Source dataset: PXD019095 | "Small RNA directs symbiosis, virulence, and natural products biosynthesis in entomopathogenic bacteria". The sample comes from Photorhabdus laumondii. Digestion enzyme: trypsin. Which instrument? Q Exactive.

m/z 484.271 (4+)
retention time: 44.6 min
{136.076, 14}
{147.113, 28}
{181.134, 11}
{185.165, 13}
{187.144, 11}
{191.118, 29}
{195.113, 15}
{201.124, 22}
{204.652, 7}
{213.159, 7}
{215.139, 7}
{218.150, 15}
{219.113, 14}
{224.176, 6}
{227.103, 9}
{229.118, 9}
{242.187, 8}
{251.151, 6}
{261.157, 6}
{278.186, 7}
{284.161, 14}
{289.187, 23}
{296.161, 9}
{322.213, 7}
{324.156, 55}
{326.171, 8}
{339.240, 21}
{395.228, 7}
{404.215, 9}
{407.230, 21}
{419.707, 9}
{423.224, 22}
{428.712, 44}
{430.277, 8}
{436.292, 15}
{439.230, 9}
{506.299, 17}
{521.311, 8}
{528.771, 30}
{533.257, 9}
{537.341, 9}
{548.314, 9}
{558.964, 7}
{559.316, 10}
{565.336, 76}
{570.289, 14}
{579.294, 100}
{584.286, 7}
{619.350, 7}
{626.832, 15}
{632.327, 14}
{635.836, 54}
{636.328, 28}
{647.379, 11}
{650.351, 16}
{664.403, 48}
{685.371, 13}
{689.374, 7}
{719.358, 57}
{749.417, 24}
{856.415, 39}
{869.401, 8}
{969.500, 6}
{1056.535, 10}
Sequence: KIPPEVLTSLHSVEDAAK, probability 99%
Mods: none; Calculated monoisotopic mass: 1933.0520 Da; Matched intensity: 78%; Cleavages seen: 16 of 17; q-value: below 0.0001; Protein: Lon protease (lon, A0A6L9JIZ3); Protein positions: 147-164; Measured neutral mass: 1933.055 Da
Peak identities:
147.113	y(1)
185.165	internal VL-CO
187.144	internal LT-CO
195.113	internal PP
201.124	y(2)-NH3
213.159	internal VL
215.139	internal LT
218.150	y(2)
224.176	b(2)-H2O
227.103	internal PE
229.118	internal EV
242.187	b(2)
251.151	internal LH
289.187	y(3)
322.213	b(3)-NH3
324.156	internal PPE
326.171	internal PEV
339.240	b(3)
404.215	y(4)
419.707	y(8)-H2O²⁺
423.224	internal PPEV
428.712	y(8)²⁺
436.292	b(4)
439.230	internal TSLH
528.771	y(10)²⁺
533.257	y(5)
537.341	a(5)
548.314	b(5)-NH3
565.336	b(5)
570.289	y(11)-H2O²⁺
579.294	y(11)²⁺
626.832	y(12)-H2O²⁺
632.327	y(6)
635.836	y(12)²⁺
636.328	y(12)²⁺ iso1
647.379	b(6)-NH3
664.403	b(6)
685.371	y(13)²⁺
719.358	y(7)
856.415	y(8)
969.500	y(9)
1056.535	y(10)